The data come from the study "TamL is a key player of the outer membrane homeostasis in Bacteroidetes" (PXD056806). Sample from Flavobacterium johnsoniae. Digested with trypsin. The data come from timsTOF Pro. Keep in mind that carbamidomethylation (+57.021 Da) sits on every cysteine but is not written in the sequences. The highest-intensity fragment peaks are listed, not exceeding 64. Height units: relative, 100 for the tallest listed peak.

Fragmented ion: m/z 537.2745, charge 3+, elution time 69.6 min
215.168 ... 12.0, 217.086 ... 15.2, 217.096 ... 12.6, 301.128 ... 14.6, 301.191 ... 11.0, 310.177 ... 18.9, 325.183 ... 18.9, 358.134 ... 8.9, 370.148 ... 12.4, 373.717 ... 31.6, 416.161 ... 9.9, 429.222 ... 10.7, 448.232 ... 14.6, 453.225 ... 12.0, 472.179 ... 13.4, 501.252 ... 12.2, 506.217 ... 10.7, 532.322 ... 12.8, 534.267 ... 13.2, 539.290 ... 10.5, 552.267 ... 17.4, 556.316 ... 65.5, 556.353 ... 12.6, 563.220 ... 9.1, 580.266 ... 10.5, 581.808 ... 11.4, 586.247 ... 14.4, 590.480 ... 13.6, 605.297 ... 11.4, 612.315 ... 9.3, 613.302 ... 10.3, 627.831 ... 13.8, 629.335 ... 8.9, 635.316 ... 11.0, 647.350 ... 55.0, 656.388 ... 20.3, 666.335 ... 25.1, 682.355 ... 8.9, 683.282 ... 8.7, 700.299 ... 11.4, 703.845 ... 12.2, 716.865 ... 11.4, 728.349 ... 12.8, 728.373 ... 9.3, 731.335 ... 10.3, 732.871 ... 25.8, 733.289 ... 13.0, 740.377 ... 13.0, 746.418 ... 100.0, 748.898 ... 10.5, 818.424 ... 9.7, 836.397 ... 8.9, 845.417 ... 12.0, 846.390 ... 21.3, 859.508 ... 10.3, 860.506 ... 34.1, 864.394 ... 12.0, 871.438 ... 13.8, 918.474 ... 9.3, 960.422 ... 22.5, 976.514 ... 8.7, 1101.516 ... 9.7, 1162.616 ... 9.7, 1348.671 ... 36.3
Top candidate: FNWDTSLVISHYK [secure]
PTMs: none
Molecular formula: C76H108N18O21
Mass error: +5.0 ppm
Share of listed intensity explained: 37%
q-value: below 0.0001
From protein: TonB-linked outer membrane protein, SusC/RagA family (SAMN05444388_102529, A0A1M5JH18)
Residues: 781-793
Taxon: Flavobacterium johnsoniae
Observed mass: 1608.802 Da
Assigned peaks:
215.168 ... 12.0 (n/a), 217.086 ... 15.2 (n/a), 217.096 ... 12.6 (n/a), 301.128 ... 14.6 (n/a), 301.191 ... 11.0 (n/a), 310.177 ... 18.9 (y2), 325.183 ... 18.9 (n/a), 358.134 ... 8.9 (n/a), 370.148 ... 12.4 (n/a), 373.717 ... 31.6 (y6²⁺), 416.161 ... 9.9 (n/a), 429.222 ... 10.7 (y3-H2O), 448.232 ... 14.6 (n/a), 453.225 ... 12.0 (n/a), 472.179 ... 13.4 (n/a), 501.252 ... 12.2 (n/a), 506.217 ... 10.7 (n/a), 532.322 ... 12.8 (n/a), 534.267 ... 13.2 (y4), 539.290 ... 10.5 (n/a), 552.267 ... 17.4 (n/a), 556.316 ... 65.5 (n/a), 556.353 ... 12.6 (n/a), 563.220 ... 9.1 (b4), 580.266 ... 10.5 (n/a), 581.808 ... 11.4 (y10²⁺), 586.247 ... 14.4 (n/a), 590.480 ... 13.6 (n/a), 605.297 ... 11.4 (n/a), 612.315 ... 9.3 (n/a), 613.302 ... 10.3 (n/a), 627.831 ... 13.8 (n/a), 629.335 ... 8.9 (y5-H2O), 635.316 ... 11.0 (n/a), 647.350 ... 55.0 (y5), 656.388 ... 20.3 (n/a), 666.335 ... 25.1 (y11-NH3²⁺), 682.355 ... 8.9 (n/a), 683.282 ... 8.7 (n/a), 700.299 ... 11.4 (n/a), 703.845 ... 12.2 (n/a), 716.865 ... 11.4 (n/a), 728.349 ... 12.8 (n/a), 728.373 ... 9.3 (n/a), 731.335 ... 10.3 (n/a), 732.871 ... 25.8 (n/a), 733.289 ... 13.0 (b6-H2O), 740.377 ... 13.0 (n/a), 746.418 ... 100.0 (y6), 748.898 ... 10.5 (n/a), 818.424 ... 9.7 (n/a), 836.397 ... 8.9 (a7), 845.417 ... 12.0 (n/a), 846.390 ... 21.3 (b7-H2O), 859.508 ... 10.3 (y7), 860.506 ... 34.1 (n/a), 864.394 ... 12.0 (b7), 871.438 ... 13.8 (n/a), 918.474 ... 9.3 (n/a), 960.422 ... 22.5 (n/a), 976.514 ... 8.7 (n/a), 1101.516 ... 9.7 (n/a), 1162.616 ... 9.7 (y10), 1348.671 ... 36.3 (y11)